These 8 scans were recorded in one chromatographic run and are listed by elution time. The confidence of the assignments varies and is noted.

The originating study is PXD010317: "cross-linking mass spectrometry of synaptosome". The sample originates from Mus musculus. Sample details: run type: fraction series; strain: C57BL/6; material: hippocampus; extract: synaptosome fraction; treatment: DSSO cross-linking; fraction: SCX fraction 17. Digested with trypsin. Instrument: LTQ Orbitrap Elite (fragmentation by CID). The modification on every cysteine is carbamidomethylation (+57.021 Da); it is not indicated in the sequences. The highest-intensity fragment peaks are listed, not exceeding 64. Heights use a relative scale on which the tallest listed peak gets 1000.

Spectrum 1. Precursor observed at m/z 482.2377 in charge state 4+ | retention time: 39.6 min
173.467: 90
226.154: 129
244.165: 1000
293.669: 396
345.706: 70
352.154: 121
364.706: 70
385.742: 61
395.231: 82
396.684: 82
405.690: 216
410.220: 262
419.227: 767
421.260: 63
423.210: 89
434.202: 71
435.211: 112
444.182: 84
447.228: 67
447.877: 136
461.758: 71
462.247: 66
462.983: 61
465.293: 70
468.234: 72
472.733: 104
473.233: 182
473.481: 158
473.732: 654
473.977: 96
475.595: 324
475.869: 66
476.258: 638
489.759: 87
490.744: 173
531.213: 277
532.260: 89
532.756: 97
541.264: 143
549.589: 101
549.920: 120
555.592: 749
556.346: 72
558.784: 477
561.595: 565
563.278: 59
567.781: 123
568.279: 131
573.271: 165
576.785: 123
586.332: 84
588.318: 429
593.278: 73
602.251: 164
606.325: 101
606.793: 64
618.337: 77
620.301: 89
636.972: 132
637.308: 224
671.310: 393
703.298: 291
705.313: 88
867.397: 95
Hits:
  QLHTNSEGITASN(+0.98)GRDPK	0.50
Identified fragments:
226.154 y2-H2O
244.165 y2
396.684 b7-H2O^2+
405.690 b7^2+
423.210 y8^2+
434.202 b8^2+
444.182 int N(+0.98)GRD
462.247 b4-H2O
473.732 y9^2+
490.744 b9^2+
532.260 b10-H2O^2+
532.756 b10-NH3^2+
541.264 b10^2+
558.784 y11^2+
561.595 b16^3+
567.781 b11-H2O^2+
568.279 b11-H2O^2+ iso1
576.785 b11^2+
620.301 b12^2+
867.397 b8

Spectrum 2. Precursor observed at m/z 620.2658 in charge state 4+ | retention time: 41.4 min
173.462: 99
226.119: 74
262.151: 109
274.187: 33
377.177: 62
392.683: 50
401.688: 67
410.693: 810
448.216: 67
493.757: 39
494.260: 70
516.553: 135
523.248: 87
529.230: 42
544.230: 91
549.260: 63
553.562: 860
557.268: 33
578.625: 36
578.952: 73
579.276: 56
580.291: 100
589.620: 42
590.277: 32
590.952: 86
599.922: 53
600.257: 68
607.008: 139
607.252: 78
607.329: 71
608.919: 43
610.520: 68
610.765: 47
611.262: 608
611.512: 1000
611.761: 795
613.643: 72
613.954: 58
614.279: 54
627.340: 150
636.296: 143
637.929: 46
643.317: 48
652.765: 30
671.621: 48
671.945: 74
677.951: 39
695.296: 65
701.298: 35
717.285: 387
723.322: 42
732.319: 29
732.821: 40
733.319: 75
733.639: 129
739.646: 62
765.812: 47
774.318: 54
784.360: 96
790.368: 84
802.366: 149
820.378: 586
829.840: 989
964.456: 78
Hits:
  MIEHPGHEDEEEPQPSSTADSR	0.99
Identified fragments:
226.119 int PQ
262.151 y2
377.177 y3
392.683 b7-H2O^2+
401.688 b7^2+
410.693 y8^2+
448.216 y4
523.248 y10^2+
549.260 y5
553.562 b14^3+
590.277 b5-H2O
636.296 y6
652.765 b11^2+
701.298 b19^3+
717.285 b12^2+
723.322 y7
739.646 b20^3+
765.812 b13^2+
774.318 y14^2+
784.360 b7-H2O
802.366 b7
820.378 y8
829.840 b14^2+

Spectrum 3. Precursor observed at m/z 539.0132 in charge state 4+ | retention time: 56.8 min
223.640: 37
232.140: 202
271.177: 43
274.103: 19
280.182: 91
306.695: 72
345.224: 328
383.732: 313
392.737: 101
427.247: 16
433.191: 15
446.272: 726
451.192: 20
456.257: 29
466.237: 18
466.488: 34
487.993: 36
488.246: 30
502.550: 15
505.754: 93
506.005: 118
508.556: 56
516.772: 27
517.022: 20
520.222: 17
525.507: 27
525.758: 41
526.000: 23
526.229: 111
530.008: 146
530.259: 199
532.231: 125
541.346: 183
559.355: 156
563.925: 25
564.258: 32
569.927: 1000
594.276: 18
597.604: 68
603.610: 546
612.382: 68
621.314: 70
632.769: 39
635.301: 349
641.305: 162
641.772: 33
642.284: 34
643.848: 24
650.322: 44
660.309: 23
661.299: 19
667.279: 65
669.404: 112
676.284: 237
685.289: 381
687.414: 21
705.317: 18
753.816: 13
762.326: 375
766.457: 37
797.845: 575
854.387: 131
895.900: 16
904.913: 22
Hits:
  DASPGRGSHSQS(+27.99)SSPGALTLGR	0.25
  DASPGRGSHSQSS(+27.99)SPGALTLGR	0.25
  DASPGRGSHS(+27.99)QSSSPGALTLGR	0.20
  DASPGRGS(+27.99)HSQSSSPGALTLGR	0.15
Too few site-determining ions to place the modification firmly.
Identified fragments (top candidate):
223.640 y4^2+
232.140 y2
271.177 y5-H2O^2+
274.103 b3
280.182 y5^2+
306.695 y6-H2O^2+
345.224 y3
383.732 y8-H2O^2+
392.737 y8^2+
427.247 y9-H2O^2+
446.272 y4
508.556 b16^3+
532.231 b17^3+
541.346 y5-H2O
559.355 y5
569.927 b18^3+
603.610 b19^3+
612.382 y6-H2O
632.769 b13-H2O^2+
641.305 b7
641.772 b13^2+
660.309 b21^3+
669.404 y7-H2O
676.284 b14-H2O^2+
685.289 b14^2+
687.414 y7
753.816 b16-NH3^2+
762.326 b16^2+
766.457 y8-H2O
797.845 b17^2+
854.387 b18^2+
895.900 b19-H2O^2+
904.913 b19^2+

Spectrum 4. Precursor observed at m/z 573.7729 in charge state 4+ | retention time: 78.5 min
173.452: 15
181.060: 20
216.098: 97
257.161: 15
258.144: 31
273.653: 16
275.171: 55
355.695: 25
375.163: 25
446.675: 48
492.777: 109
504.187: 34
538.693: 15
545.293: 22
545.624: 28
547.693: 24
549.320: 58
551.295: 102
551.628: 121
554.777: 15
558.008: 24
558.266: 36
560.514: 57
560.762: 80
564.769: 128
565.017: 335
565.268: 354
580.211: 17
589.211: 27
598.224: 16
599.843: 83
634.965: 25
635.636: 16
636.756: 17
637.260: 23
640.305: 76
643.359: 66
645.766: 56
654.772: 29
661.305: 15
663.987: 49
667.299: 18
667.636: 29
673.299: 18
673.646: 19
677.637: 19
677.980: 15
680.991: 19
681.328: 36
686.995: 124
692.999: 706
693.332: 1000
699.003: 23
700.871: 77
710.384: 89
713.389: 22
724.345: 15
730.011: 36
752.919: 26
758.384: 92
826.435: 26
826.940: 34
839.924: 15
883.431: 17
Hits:
  SQSSHSYDDSTLPLIDRN(+0.98)QK	0.98
Identified fragments:
216.098 b2
257.161 y2-H2O
258.144 y2-NH3
273.653 y4^2+
275.171 y2
446.675 b8^2+
492.777 y8^2+
504.187 b9^2+
549.320 y9^2+
598.224 b11^2+
599.843 y10^2+
634.965 b17^3+
643.359 y11^2+
645.766 b12-H2O^2+
654.772 b12^2+
663.987 y17^3+
692.999 y18^3+
693.332 y18^3+ iso1
700.871 y12^2+
710.384 int PLIDRN(+0.98)
758.384 y13^2+
839.924 y14^2+
883.431 y15^2+

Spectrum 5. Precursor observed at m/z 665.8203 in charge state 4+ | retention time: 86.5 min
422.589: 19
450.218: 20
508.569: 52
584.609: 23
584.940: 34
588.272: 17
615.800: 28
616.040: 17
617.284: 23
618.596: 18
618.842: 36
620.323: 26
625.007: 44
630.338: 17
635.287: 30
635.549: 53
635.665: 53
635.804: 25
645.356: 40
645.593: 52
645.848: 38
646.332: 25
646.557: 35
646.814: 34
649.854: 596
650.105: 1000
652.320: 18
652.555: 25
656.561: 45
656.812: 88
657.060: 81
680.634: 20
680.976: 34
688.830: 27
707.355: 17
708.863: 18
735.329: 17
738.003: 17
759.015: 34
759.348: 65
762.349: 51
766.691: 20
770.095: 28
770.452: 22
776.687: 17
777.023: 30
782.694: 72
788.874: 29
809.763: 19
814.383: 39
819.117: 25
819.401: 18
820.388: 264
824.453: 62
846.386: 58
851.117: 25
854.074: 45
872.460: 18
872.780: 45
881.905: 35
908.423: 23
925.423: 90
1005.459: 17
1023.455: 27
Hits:
  VELHSHSDVPFQM(+15.99)LDSNSGLSSEK isolated at M+1	0.60
Identified fragments:
450.218 y4
508.569 b13^3+
584.609 b15^3+
584.940 b15^3+ iso1
615.800 b11-H2O^2+
620.323 y6
680.634 b18^3+
688.830 b12^2+
707.355 y7
762.349 b13^2+
908.423 y9
1023.455 y10

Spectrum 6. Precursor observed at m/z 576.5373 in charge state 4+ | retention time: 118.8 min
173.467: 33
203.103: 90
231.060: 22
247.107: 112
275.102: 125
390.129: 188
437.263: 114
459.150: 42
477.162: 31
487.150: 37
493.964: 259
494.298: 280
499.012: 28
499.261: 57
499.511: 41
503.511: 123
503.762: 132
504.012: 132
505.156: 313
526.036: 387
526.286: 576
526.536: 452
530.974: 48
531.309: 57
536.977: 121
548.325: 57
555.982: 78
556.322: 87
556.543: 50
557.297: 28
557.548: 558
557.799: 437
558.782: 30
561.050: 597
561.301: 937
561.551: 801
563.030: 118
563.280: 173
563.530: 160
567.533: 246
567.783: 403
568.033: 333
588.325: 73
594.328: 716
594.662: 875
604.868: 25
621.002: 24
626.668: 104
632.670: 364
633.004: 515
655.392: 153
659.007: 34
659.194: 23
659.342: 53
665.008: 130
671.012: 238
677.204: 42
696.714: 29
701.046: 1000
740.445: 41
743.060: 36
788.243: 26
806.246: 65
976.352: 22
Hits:
  EYDDN(+0.98)GEGITIFRPLHLANK	0.85
Identified fragments:
275.102 b2-H2O
390.129 b3-H2O
437.263 y11^3+
493.964 y13^3+
494.298 y13^3+ iso1
503.511 y18^4+
503.762 y18^4+ iso1
504.012 y18^4+ iso2
505.156 b4-H2O
536.977 y14^3+
548.325 y9^2+
555.982 y15^3+
594.328 y16^3+
594.662 y16^3+ iso1
604.868 y10^2+
632.670 y17^3+
633.004 y17^3+ iso1
655.392 y11^2+
671.012 y18^3+
677.204 b6-H2O
740.445 y13^2+
806.246 b7-H2O
976.352 b9-H2O

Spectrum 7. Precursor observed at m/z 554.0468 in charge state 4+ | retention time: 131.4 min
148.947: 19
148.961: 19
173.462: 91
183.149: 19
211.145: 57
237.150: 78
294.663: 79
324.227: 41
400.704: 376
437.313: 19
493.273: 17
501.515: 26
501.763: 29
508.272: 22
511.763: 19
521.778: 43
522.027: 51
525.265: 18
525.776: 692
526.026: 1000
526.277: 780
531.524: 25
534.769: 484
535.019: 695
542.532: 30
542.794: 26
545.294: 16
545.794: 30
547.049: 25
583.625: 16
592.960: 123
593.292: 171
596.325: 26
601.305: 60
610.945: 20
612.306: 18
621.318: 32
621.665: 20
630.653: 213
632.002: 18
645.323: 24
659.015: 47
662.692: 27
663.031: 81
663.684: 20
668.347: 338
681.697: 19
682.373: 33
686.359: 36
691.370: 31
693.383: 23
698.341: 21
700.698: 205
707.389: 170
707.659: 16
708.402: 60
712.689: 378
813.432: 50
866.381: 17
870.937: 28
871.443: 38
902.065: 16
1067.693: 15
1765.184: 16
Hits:
  IPILS(+27.99)TFLTARGDPDDAARR	0.15
  IPILSTFLT(+27.99)ARGDPDDAARR	0.10
  IPILST(+27.99)FLTARGDPDDAARR	0.10
Too few site-determining ions to place the modification firmly.
Identified fragments (top candidate):
183.149 a2
211.145 b2
237.150 y4^2+
294.663 y5^2+
324.227 b3
400.704 y7^2+
437.313 b4
501.515 y18^4+
501.763 y18^4+ iso1
525.776 y19^4+
526.026 y19^4+ iso1
526.277 y19^4+ iso2
592.960 y16^3+
593.292 y16^3+ iso1
630.653 y17^3+
668.347 y18^3+
700.698 y19^3+
707.389 b13^2+
813.432 b15^2+
870.937 b16^2+
871.443 b16^2+ iso1

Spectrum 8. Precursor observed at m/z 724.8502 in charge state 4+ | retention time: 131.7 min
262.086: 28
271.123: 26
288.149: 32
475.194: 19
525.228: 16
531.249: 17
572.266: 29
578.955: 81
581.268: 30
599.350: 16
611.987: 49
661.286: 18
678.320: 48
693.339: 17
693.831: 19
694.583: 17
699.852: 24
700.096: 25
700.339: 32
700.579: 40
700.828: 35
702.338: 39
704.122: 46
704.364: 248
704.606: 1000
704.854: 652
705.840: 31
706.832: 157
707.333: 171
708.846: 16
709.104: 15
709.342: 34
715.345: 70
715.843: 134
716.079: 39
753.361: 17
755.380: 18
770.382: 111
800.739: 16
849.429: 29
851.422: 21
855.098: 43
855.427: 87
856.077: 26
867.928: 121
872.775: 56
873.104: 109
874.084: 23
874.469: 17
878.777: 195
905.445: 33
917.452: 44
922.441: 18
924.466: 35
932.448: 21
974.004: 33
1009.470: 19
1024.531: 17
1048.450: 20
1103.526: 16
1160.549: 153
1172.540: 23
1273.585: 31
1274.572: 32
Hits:
  TCAYTNHTVLPEALERWPVSM(+15.99)FEK isolated at M+1	0.75
Identified fragments:
262.086 b2
475.194 b8^2+
572.266 b10-H2O^2+
578.955 y14^3+
581.268 b10^2+
800.739 y20^3+
855.098 y21^3+
855.427 y21^3+ iso1
867.928 y14^2+
874.084 b22^3+
878.777 y22^3+
924.466 y15^2+
974.004 y16^2+
1024.531 y17^2+
1048.450 b9